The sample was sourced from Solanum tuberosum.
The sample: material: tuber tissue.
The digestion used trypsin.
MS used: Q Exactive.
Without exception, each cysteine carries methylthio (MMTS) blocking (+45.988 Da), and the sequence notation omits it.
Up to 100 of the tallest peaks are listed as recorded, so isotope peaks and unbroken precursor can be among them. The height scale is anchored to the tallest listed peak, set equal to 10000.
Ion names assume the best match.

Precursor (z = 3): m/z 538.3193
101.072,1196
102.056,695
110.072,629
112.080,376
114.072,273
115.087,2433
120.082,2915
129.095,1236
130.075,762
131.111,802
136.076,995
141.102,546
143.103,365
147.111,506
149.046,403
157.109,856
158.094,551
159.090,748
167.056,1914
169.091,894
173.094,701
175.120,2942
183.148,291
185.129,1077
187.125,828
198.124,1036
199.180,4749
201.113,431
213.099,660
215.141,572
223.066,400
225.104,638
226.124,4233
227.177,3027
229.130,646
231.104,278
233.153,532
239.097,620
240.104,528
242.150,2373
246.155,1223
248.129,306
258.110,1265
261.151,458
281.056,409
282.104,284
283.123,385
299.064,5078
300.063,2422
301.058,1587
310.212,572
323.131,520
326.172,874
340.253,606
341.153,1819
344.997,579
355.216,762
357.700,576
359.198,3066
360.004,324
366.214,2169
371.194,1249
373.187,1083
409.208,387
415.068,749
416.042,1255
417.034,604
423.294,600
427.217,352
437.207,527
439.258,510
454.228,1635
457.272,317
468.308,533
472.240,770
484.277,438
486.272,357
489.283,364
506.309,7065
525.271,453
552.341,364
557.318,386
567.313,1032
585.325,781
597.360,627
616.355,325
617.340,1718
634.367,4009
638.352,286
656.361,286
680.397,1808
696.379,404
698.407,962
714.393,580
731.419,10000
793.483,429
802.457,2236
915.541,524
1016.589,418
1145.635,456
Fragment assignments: 175.120 [y1], 246.155 [y2], 506.309 [y4], 634.367 [y5], 731.419 [y6], 366.214 [y6^2], 802.457 [y7], 915.541 [y8], 1016.589 [y9], 1145.635 [y10], 227.177 [b2], 597.360 [b5], 698.407 [b6], 157.109 [y1-H2O], 158.094 [y1-NH3], 229.130 [y2-NH3], 489.283 [y4-NH3], 617.340 [y5-NH3], 714.393 [y6-NH3], 357.700 [y6-NH3^2], 680.397 [b6-H2O], 793.483 [b7-H2O], 199.180 [a2], 185.129 [int(IA)], 215.141 [int(TI)], 242.150 [int(IQ)], 258.110 [int(QE)], 371.194 [int(IQE)], 373.187 [int(PQF)], 472.240 [int(IQET)], 484.277 [int(IIQE)], 486.272 [int(PQFL)], 101.072 [immonium Q], 102.056 [immonium E], 120.082 [immonium F]
Matches:
  LIIQETIAPQFLAR: 99%
Elemental formula: C75H125N19O20; Theoretical neutral mass: 1611.9348 Da; Intensity explained: 53%; Cleavages seen: 10 of 13; Residues whose order the peaks leave open: I3-Q4, F11-L12